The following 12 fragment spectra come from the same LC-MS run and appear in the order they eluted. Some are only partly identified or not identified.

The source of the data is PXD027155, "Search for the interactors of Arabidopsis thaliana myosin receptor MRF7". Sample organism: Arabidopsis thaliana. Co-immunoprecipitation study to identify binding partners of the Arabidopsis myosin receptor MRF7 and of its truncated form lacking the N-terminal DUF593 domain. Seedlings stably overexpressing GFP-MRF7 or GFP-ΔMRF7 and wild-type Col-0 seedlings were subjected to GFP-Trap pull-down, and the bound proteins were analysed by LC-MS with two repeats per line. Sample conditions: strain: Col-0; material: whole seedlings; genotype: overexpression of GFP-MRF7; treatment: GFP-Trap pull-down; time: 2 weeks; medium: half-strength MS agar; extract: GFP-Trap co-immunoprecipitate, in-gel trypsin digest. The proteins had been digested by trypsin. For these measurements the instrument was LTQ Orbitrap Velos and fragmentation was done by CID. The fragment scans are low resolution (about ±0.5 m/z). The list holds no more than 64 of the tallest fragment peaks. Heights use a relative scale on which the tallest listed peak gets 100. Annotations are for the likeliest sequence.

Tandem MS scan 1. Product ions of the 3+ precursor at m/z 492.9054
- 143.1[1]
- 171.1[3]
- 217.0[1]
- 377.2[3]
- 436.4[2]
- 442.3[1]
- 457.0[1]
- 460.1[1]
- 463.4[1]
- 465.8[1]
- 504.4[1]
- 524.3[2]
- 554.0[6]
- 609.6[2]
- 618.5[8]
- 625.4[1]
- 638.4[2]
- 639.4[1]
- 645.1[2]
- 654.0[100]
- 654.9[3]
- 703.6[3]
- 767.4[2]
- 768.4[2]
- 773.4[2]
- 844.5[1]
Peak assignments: none made
Shortlist: unassigned
Measured neutral mass: 1475.694 Da

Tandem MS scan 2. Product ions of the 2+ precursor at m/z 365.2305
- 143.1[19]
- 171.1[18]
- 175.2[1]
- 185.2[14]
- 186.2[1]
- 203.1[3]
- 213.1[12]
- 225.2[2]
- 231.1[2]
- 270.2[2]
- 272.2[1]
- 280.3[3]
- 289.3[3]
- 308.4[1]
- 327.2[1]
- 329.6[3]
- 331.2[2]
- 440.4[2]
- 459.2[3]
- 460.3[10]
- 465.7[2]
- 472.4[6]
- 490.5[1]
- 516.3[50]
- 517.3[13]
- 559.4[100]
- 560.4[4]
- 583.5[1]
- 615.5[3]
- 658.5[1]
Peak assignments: {"331.2": "y3 +LAK", "460.3": "y4 +E", "559.4": "y5 +V", "280.3": "y5^2+", "171.1": "b2 +VA", "270.2": "b3 +V", "143.1": "a2", "560.4": "y5 isotope"}
Shortlist:
1. VAVELAK [favoured]
Measured neutral mass: 728.446 Da

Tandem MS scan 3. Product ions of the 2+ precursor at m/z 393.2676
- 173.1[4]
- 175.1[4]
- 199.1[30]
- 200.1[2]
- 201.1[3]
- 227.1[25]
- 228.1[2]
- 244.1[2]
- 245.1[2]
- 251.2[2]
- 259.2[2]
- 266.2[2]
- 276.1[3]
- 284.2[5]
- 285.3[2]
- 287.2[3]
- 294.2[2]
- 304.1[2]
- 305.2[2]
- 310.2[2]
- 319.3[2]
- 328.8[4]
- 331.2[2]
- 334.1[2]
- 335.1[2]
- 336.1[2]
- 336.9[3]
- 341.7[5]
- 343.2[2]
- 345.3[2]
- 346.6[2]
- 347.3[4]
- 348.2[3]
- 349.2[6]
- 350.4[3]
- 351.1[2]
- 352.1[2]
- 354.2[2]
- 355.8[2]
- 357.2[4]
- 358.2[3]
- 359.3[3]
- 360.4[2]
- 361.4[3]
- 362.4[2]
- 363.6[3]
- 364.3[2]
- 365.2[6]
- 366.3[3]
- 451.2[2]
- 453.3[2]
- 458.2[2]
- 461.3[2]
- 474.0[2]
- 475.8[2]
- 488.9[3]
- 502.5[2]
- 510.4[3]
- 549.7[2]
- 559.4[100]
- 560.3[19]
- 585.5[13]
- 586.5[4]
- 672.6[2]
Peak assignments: {"175.1": "y1 +R", "276.1": "y2 +T", "559.4": "y5 +GIL", "227.1": "b2 +LI", "284.2": "b3 +G", "510.4": "b5 +IL", "199.1": "a2", "560.3": "y5 isotope"}
Shortlist:
1. LIGILTR [outside chance]
2. IIGIITR [outside chance]
3. ILTLGLR [outside chance]
Measured neutral mass: 784.521 Da

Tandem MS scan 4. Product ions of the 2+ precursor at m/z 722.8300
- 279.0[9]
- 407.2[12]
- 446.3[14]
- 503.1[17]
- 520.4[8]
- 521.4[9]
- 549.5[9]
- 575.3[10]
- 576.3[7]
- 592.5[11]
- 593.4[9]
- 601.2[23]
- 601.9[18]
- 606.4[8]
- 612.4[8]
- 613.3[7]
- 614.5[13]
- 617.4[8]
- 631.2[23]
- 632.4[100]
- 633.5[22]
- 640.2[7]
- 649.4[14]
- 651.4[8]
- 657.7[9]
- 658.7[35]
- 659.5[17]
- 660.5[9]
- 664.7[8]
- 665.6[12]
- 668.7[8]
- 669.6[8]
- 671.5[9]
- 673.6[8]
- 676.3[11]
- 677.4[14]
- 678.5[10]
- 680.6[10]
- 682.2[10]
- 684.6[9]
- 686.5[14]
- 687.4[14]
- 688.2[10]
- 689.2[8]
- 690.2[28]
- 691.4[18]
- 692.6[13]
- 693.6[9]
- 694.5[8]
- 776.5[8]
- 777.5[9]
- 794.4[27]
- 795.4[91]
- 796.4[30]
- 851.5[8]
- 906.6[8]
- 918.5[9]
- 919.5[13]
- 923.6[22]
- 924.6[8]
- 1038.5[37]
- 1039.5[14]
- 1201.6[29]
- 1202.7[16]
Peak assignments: {"446.3": "y4", "575.3": "y5 +E", "632.4": "y6 +G", "795.4": "y7 +Y", "923.6": "y8 +Q", "1038.5": "y9 +D", "1201.6": "y10 +Y", "521.4": "b4", "649.4": "b5 +Q", "794.4": "b6-18", "851.5": "b7-18", "633.5": "y6 isotope", "796.4": "y7 isotope", "924.6": "y8 isotope", "1039.5": "y9 isotope", "1202.7": "y10 isotope"}
Shortlist:
1. EIYDQYGEDALK isolated at M+1 [outside chance]
2. EIYDQ(+0.98)YGEDALK [outside chance]
Either deamidation, or the instrument picked a heavier isotope.
Measured neutral mass: 1443.645 Da (M+1 peak)

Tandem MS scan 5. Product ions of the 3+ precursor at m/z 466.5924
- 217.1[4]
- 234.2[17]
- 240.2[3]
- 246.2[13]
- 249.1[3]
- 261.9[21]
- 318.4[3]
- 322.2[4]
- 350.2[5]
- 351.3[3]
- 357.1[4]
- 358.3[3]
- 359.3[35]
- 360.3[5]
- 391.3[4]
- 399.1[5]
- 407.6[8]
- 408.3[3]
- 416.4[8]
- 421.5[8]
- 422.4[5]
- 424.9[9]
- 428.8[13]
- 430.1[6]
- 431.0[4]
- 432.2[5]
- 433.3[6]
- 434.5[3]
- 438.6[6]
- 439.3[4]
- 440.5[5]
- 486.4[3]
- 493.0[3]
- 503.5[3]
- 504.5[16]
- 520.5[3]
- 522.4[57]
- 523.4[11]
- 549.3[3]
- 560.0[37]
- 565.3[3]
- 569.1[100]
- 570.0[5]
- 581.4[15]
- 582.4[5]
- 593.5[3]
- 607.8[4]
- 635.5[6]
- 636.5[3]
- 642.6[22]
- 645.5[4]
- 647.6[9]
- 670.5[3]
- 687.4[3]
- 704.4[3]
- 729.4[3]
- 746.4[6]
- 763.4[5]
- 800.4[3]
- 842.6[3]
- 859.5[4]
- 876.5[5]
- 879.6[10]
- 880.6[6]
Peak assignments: {"246.2": "y2 +AR", "359.3": "y3 +L", "522.4": "y4 +Y", "261.9": "y4^2+", "635.5": "y5 +L", "318.4": "y5^2+", "879.6": "y7 +PF", "440.5": "y7^2+", "504.5": "y8^2+ +K", "569.1": "y9^2+ +E", "642.6": "y10^2+ +F", "428.8": "y10^3+", "391.3": "b3 +NFE", "763.4": "b6 +KPF", "876.5": "b7 +L", "560.0": "y9-18^2+", "234.2": "a2", "360.3": "y3 isotope", "523.4": "y4 isotope", "636.5": "y5 isotope", "880.6": "y7 isotope"}
Shortlist:
1. NFEKPFLYLAR [secure]
Modified residues: none
Cleavages seen: 8 of 10
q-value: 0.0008
Measured neutral mass: 1396.755 Da

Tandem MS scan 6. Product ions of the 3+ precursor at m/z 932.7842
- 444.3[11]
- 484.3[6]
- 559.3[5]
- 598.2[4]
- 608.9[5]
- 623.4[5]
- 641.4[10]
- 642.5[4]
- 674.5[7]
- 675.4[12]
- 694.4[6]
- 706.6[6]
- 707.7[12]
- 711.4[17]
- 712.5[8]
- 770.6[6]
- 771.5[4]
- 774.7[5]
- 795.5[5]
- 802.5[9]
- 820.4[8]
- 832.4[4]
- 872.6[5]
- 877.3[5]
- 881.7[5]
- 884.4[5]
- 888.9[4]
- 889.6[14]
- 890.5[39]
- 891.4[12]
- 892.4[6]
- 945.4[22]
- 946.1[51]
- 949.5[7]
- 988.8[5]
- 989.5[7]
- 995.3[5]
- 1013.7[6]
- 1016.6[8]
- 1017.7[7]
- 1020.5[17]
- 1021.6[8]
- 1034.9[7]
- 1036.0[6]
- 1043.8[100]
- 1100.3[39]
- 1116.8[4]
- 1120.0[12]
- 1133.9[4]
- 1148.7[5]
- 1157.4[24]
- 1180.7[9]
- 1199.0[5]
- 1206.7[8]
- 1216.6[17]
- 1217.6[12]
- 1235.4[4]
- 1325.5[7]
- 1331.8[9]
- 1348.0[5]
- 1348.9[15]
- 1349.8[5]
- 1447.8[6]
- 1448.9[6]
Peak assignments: none made
Shortlist: no peptide assigned
Measured neutral mass: 2795.331 Da

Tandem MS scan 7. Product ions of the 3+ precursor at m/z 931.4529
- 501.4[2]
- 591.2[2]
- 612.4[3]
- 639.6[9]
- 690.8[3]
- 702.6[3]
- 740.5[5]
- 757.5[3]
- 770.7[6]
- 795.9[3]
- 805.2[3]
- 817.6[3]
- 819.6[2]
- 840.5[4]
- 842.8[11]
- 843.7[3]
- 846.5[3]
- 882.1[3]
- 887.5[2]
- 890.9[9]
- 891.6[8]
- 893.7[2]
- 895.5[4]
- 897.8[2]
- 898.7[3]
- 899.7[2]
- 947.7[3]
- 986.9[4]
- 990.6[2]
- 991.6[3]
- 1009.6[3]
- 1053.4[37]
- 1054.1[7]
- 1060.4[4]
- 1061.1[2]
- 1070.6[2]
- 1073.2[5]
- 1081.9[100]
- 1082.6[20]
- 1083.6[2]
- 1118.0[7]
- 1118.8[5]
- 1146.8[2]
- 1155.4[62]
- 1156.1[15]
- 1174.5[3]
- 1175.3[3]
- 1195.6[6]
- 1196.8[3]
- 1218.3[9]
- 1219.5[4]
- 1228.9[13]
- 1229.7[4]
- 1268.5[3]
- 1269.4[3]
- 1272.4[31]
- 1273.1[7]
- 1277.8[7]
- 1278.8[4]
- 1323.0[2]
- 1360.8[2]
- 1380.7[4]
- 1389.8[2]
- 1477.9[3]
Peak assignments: {"1009.6": "y8", "1380.7": "y12", "690.8": "y12^2+", "740.5": "y13^2+ +V", "840.5": "y15^2+ +AE", "890.9": "y16^2+ +T", "947.7": "y17^2+ +I", "1053.4": "y19^2+ +PN(+0.98)", "1081.9": "y20^2+ +G", "1155.4": "y21^2+ +F", "1228.9": "y22^2+ +F", "1272.4": "y23^2+ +S", "842.8": "y23-18^3+"}
Shortlist:
1. FTSFFGPN(+0.98)ITAEVGKGESENLYEVR [probable]
Modified residues: deamidation on N8
Cleavages seen: 11 of 24
Measured neutral mass: 2791.337 Da

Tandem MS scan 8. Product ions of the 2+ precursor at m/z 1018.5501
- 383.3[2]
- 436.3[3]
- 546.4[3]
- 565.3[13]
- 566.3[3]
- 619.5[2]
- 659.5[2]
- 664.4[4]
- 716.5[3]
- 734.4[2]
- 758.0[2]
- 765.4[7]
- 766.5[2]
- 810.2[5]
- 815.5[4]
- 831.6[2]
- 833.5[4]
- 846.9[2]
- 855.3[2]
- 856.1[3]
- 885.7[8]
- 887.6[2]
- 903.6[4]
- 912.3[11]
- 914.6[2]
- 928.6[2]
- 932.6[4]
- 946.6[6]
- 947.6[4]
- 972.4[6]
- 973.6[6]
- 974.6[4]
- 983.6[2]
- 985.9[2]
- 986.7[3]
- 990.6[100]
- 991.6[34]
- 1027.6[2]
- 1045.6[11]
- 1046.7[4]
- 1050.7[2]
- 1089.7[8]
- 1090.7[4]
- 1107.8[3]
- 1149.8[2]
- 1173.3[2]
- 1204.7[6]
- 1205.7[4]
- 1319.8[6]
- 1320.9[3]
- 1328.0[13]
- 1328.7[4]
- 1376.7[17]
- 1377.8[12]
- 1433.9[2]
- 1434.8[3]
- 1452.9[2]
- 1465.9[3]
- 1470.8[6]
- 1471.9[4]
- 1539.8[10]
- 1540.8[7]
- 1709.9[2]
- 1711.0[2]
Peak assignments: {"912.3": "y16^2+", "946.6": "b9", "1045.6": "b10 +V", "1470.8": "b14", "973.6": "y8-18", "383.3": "b4-18", "928.6": "b9-18", "1027.6": "b10-18", "1452.9": "b14-18", "947.6": "b9 isotope", "1046.7": "b10 isotope", "1471.9": "b14 isotope"}
Shortlist:
1. IVMGLFGEVVPKTVEN(+0.98)FR [outside chance]
2. IVMGLFGEVVPKTVENFR isolated at M+1 [outside chance]
Either deamidation, or the instrument picked a heavier isotope.
Measured neutral mass: 2035.086 Da

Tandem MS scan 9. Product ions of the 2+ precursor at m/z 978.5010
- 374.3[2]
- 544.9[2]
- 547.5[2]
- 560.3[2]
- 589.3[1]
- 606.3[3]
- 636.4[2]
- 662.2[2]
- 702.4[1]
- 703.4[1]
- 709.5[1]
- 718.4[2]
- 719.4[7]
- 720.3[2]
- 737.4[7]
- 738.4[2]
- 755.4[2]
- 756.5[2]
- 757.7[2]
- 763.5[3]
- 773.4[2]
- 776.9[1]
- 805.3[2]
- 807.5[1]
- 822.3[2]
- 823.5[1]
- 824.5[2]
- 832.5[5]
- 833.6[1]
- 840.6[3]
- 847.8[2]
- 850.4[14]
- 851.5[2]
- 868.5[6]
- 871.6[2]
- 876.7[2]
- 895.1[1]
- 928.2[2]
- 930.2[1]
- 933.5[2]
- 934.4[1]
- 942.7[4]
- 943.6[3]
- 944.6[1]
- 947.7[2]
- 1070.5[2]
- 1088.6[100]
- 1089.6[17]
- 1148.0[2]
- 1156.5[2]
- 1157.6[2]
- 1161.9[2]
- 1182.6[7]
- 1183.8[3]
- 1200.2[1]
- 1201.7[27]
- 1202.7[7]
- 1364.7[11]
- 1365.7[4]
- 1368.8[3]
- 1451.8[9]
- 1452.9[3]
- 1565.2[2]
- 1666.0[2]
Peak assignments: {"547.5": "y5", "763.5": "y7 +TD", "876.7": "y8 +L", "1088.6": "y10 +PD", "1201.7": "y11 +L", "1364.7": "y12 +Y", "1451.8": "y13 +S", "755.4": "b6", "868.5": "b7 +L", "824.5": "y15-18^2+", "374.3": "b3-18", "737.4": "b6-18", "850.4": "b7-18", "840.6": "a7", "738.4": "b6-18 isotope", "1089.6": "y10 isotope", "1202.7": "y11 isotope", "1365.7": "y12 isotope", "1452.9": "y13 isotope"}
Shortlist:
1. FE(+14.02)TLSYLPDLTDSELAK [probable]
Modified residues: methylation on E2
Cleavages seen: 7 of 16
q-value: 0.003
Measured neutral mass: 1954.987 Da

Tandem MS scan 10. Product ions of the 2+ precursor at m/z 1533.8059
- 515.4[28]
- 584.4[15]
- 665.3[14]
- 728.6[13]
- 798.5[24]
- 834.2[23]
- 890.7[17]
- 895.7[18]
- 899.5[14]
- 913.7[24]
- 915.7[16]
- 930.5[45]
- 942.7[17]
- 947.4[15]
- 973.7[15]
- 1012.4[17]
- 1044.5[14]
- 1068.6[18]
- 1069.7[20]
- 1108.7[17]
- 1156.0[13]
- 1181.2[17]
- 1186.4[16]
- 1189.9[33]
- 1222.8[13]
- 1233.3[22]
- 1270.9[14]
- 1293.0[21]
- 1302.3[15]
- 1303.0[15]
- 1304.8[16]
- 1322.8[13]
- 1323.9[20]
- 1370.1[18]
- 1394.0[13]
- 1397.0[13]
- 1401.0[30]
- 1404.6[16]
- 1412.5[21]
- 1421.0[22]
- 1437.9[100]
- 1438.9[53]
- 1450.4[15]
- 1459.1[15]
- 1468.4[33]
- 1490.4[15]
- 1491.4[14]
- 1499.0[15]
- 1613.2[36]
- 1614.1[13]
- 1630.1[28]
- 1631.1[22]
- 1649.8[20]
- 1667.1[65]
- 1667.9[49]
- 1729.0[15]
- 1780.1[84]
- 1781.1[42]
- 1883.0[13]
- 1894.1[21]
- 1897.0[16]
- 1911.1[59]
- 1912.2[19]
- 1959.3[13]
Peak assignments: {"515.4": "y5", "930.5": "y9", "1401.0": "y13", "1630.1": "y15 +ND", "1959.3": "y18 +TLD", "1421.0": "y26^2+", "1108.7": "b10", "1322.8": "b12 +TL", "1437.9": "b13 +D", "1667.1": "b15 +ND", "834.2": "b15^2+", "1780.1": "b16 +I", "890.7": "b16^2+", "1911.1": "b17 +M", "1189.9": "b21^2+", "1233.3": "b22^2+ +S", "584.4": "y6-18", "913.7": "y9-17", "1270.9": "y12-17", "1499.0": "y14-17", "1304.8": "b12-18", "1894.1": "b17-17", "1883.0": "a17", "1438.9": "b13 isotope", "1631.1": "y15 isotope", "1667.9": "b15 isotope", "1781.1": "b16 isotope", "1912.2": "b17 isotope"}
Shortlist:
1. IITHPNFNGNTLDNDIMLIKLSSPATLN [probable]
Modified residues: none
Cleavages seen: 11 of 27
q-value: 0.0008
Protein match: Trypsin (P00761)
Measured neutral mass: 3065.597 Da

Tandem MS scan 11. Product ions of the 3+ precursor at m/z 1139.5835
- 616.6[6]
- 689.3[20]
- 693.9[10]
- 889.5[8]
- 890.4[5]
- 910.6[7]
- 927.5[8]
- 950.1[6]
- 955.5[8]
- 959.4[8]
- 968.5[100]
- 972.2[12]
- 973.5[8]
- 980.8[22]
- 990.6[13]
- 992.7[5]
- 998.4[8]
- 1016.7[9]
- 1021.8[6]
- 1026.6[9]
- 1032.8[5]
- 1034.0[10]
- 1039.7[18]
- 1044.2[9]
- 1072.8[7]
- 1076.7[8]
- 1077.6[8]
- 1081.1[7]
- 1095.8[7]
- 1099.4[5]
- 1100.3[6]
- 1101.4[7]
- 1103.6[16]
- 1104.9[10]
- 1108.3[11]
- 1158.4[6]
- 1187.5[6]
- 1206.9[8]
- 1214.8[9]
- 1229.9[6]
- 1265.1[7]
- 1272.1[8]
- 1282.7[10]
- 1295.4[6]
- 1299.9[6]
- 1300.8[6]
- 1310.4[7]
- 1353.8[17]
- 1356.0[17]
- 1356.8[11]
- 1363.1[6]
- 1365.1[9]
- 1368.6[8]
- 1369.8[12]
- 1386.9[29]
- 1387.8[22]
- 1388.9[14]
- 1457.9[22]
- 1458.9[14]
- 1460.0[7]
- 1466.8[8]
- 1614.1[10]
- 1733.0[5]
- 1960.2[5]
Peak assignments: {"689.3": "y7", "889.5": "y9 +TV", "990.6": "y10 +T", "1103.6": "y11 +I", "1386.9": "y13 +PW", "693.9": "y13^2+", "1457.9": "y14 +A", "1187.5": "y24^2+", "1960.2": "b21", "980.8": "b21^2+", "1365.1": "b28^2+", "1368.6": "y13-18", "1369.8": "y13-17", "955.5": "b10-18", "1026.6": "b11-18", "1356.0": "b28-18^2+", "890.4": "y9 isotope", "1387.8": "y13 isotope", "1458.9": "y14 isotope"}
Shortlist:
1. GILVSC(+71.04)SAGNAGPSSSSLSNVAPWITTVGAGTLDR [outside chance]
Measured neutral mass: 3415.729 Da

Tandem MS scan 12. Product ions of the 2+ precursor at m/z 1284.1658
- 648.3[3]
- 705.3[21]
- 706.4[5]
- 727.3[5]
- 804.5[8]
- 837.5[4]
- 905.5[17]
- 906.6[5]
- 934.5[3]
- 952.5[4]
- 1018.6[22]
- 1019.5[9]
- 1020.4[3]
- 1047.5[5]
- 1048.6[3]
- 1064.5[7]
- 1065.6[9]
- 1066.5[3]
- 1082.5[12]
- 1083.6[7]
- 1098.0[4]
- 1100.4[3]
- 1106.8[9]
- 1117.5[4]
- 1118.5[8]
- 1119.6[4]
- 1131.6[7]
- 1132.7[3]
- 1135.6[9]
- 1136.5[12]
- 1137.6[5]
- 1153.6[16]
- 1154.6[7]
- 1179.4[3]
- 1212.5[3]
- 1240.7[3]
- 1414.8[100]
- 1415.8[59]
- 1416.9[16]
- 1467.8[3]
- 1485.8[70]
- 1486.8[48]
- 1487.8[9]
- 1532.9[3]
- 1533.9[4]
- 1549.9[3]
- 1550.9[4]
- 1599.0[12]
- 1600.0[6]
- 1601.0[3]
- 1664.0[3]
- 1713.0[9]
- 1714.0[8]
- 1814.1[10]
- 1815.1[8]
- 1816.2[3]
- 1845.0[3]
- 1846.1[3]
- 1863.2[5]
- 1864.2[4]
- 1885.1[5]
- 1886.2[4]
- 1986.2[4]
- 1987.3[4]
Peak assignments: {"648.3": "y6", "705.3": "y7 +G", "804.5": "y8 +V", "905.5": "y9 +T", "1018.6": "y10 +L", "1131.6": "y11 +I", "1414.8": "y13 +PW", "1485.8": "y14 +A", "1599.0": "y15 +I", "1713.0": "y16 +N", "1814.1": "y17 +T", "1885.1": "y18 +A", "1986.2": "y19 +T", "1106.8": "y21^2+ +PE", "1240.7": "y24^2+ +GPN", "1082.5": "b11", "1153.6": "b12 +A", "1549.9": "b15 +PWI", "1467.8": "y14-18", "837.5": "b9-18", "952.5": "b10-17", "1064.5": "b11-18", "1065.6": "b11-17", "1135.6": "b12-18", "1136.5": "b12-17", "1532.9": "b15-17", "1845.0": "b18-18", "706.4": "y7 isotope", "906.6": "y9 isotope", "1019.5": "y10 isotope", "1066.5": "b11-17 isotope", "1083.6": "b11 isotope", "1132.7": "y11 isotope", "1137.6": "b12-17 isotope", "1154.6": "b12 isotope", "1415.8": "y13 isotope", "1486.8": "y14 isotope", "1600.0": "y15 isotope", "1714.0": "y16 isotope", "1815.1": "y17 isotope", "1886.2": "y18 isotope", "1987.3": "y19 isotope"}
Shortlist:
1. SGPNPETATNIAPWILTVGASTVDR [secure]
Modified residues: none
Cleavages seen: 15 of 24
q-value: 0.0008
Measured neutral mass: 2566.317 Da